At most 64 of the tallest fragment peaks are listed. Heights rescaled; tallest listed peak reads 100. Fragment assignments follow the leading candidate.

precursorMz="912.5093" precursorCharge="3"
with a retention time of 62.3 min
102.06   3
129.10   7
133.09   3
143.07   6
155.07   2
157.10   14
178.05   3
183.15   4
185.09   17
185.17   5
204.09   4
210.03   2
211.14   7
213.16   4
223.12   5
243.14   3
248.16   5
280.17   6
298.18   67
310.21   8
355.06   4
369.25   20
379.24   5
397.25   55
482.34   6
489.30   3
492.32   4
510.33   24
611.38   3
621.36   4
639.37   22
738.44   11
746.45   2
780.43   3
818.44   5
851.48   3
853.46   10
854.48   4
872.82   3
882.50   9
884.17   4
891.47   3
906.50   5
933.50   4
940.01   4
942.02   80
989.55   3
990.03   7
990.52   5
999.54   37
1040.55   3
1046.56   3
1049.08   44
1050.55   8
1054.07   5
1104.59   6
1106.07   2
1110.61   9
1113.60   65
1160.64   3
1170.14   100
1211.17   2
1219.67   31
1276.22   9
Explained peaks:
  248.16 y2
  489.30 y4
  746.45 y6
  1104.59 y9
  942.02 y16^2+
  999.54 y17^2+
  1049.08 y18^2+
  1113.60 y19^2+
  1170.14 y20^2+
  1219.67 y21^2+
  1276.22 y22^2+
  185.09 b2
  298.18 b3
  397.25 b4
  510.33 b5
  639.37 b6
  738.44 b7
  853.46 b8
  102.06 y1-18
  933.50 y16-17^2+
  1040.55 y18-17^2+
  280.17 b3-18
  379.24 b4-18
  492.32 b5-18
  621.36 b6-18
  1046.56 b10-18
  157.10 a2
  369.25 a4
  482.34 a5
  611.38 a6
  906.50 p-18^3+
  183.15 int PL-28
  185.17 int LV-28
  211.14 int PL
  213.16 int LV
  243.14 int LE
  310.21 int PLV
Possible sequences: {"SPLVLEVDPNIQAVRTQEKEQIKT": "fairly confident"}
Modifications: none
Chemical formula: C119H203N33O40
Matched intensity: 86%
Backbone bonds with an ion: 11 of 23
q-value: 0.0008
Taxon: Homo sapiens
Observed mass: 2734.506 Da
Order not shown by the fragments: S1-P2, P9-R15, T16-E18, K19-E20, Q21-I22, K23-T24

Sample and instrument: Biological source: Homo sapiens. The analysis was done without digesting the sample with a protease. Acquisition was done on Orbitrap Exploris 480.